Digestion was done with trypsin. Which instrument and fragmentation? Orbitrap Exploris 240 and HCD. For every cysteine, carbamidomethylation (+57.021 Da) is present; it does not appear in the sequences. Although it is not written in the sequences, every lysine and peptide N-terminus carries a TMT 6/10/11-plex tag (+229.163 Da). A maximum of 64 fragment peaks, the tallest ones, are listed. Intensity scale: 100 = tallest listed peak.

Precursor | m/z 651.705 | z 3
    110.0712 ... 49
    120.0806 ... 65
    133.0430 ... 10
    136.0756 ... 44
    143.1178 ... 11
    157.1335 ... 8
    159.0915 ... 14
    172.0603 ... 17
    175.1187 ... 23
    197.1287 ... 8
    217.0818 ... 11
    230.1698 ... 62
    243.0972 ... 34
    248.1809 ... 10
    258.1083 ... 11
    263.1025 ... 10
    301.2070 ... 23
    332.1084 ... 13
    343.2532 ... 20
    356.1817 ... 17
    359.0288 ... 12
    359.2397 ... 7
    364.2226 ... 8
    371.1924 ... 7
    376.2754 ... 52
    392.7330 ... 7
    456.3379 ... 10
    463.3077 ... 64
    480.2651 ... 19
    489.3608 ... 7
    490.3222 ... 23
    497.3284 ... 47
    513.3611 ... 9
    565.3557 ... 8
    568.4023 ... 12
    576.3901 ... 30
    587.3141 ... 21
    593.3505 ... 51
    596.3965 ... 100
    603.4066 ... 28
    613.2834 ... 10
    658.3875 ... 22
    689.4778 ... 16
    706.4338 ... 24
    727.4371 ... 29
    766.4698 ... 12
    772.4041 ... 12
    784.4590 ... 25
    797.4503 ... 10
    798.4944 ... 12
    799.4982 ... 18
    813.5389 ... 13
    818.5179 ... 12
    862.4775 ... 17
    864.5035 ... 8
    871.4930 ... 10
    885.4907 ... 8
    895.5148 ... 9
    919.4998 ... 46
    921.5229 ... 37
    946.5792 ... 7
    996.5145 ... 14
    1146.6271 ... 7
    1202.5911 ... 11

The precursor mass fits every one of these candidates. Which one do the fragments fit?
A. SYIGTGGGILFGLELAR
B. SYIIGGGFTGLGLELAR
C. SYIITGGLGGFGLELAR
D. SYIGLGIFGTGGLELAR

C, namely SYIITGGLGGFGLELAR. b and y ions matched to peaks: 5 for A, 6 for B, 11 for C and 5 for D.

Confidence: very high, 99%
Ions assigned:
- 175.12: y1
- 359.24: y3
- 658.39: y6
- 862.48: y8
- 919.50: y9
- 1146.63: y12
- 480.27: b2
- 593.35: b3
- 706.43: b4
- 864.50: b6
- 921.52: b7
- 565.36: a3
- 120.08: imm(F)
- 136.08: imm(Y)
- 230.17: intact tag